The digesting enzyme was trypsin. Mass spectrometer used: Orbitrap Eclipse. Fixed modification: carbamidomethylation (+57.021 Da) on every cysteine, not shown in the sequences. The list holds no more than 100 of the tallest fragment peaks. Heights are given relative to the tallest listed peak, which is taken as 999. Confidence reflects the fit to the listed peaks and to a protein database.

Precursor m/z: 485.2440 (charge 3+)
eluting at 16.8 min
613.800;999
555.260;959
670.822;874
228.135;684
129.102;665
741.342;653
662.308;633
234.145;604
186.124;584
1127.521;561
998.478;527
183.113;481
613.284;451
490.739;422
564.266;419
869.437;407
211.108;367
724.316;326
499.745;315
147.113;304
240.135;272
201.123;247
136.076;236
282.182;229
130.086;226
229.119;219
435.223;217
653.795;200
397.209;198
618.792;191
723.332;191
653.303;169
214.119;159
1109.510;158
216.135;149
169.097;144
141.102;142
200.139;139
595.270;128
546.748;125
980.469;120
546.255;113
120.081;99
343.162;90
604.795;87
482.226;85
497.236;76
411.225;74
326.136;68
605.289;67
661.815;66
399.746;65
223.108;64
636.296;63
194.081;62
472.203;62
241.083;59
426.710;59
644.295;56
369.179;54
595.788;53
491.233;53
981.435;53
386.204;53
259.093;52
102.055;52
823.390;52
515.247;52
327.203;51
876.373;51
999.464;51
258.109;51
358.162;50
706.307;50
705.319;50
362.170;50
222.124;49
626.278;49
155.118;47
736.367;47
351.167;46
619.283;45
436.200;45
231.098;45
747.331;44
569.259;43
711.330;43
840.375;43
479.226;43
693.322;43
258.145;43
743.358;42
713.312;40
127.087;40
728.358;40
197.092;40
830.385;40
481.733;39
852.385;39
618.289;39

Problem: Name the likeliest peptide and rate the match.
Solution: LNVEEKQESYSK
Chance of being right: 99%

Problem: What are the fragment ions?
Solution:
y1	147.113
y2	234.145
y3	397.209
y5	613.284
y6	741.342
y7	869.437
y7^2	435.223
y8	998.478
y8^2	499.745
y9	1127.521
y9^2	564.266
y10^2	613.800
y11^2	670.822
b2	228.135
b3	327.203
y1-18	129.102
y1-17	130.086
y2-18	216.135
y5-18	595.270
y6-18	723.332
y6-17	724.316
y6-18^2	362.170
y7-17^2	426.710
y8-18	980.469
y8-18^2	490.739
y8-17^2	491.233
y9-18	1109.510
y9-18^2	555.260
y10-18^2	604.795
y10-17^2	605.289
y11-18^2	661.815
y11-17^2	662.308
b2-17	211.108
a2	200.139
int(NV-28)	186.124
int(VE-28)	201.123
int(NV)	214.119
int(VE)	229.119
int(EE-28)	231.098
int(EK-18)	240.135
int(EE-18)	241.083
int(QE)	258.109
int(EK)	258.145
int(EE)	259.093
int(NVE)	343.162
int(VEE)	358.162
int(EKQ)	386.204
int(NVEE)	472.203
int(EEKQ)	515.247
imm. E	102.055
imm. Y	136.076

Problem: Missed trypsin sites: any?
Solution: Count: 1. Location: after K6.